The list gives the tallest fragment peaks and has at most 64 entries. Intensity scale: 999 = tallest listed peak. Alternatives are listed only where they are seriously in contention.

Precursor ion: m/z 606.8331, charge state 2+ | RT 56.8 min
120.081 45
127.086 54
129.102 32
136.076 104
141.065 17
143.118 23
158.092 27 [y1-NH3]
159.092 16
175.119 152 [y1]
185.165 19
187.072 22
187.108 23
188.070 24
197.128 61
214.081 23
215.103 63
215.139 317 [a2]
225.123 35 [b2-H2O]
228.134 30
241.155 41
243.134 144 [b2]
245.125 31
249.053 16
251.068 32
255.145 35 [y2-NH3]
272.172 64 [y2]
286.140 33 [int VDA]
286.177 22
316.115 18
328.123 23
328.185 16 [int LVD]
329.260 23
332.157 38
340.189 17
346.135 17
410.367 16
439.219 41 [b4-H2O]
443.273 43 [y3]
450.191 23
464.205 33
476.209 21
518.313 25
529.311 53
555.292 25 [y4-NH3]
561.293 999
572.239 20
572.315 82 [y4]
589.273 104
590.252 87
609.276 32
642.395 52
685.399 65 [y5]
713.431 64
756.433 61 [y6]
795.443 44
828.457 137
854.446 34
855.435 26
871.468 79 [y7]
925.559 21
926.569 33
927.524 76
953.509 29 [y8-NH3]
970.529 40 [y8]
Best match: ELVDALEK(+43.01)PR
Confidence in the match: 90%
Other candidates: none close
Monoisotopic mass: 1211.6510 Da; Explained intensity: 32%; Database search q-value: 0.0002; Protein's organism: Echinicola pacifica; Residues whose order the peaks leave open: E1-L2

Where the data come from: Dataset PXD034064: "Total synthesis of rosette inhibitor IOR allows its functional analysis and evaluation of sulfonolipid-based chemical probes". The digesting enzyme was trypsin.